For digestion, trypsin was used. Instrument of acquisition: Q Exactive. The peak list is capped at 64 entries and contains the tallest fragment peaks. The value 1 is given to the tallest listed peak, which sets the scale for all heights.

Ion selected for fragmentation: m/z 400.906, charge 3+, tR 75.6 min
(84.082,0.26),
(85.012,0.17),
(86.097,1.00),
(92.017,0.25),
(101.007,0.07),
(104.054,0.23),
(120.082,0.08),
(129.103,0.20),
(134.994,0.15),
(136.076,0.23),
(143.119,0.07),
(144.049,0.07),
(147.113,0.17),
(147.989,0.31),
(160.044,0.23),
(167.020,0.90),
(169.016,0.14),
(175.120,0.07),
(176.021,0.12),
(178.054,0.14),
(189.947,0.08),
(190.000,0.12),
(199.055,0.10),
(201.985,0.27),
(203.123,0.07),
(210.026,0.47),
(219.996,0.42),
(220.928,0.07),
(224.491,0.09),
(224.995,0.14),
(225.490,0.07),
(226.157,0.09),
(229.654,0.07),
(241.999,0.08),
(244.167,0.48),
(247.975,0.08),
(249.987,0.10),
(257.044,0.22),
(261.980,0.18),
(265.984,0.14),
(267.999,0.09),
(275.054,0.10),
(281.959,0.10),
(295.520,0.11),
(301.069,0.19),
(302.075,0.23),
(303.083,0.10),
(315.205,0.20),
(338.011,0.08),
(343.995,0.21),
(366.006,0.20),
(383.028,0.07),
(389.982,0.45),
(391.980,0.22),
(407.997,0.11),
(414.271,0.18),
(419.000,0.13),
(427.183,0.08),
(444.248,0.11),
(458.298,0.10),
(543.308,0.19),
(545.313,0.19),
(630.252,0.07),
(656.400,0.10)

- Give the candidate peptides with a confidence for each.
    KTVDVLMVAPK | confident

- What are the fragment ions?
  imm(K-NH3) at 84.082 | imm(L/I) at 86.097 | imm(M) at 104.054 | y1-H2O at 129.103 | y1 at 147.113 | y2-H2O at 226.157 | y2 at 244.167 | y3 at 315.205 | y4 at 414.271 | b4 at 444.248 | y5 at 545.313 | b6 at 656.400

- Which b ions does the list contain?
  b4 and b6.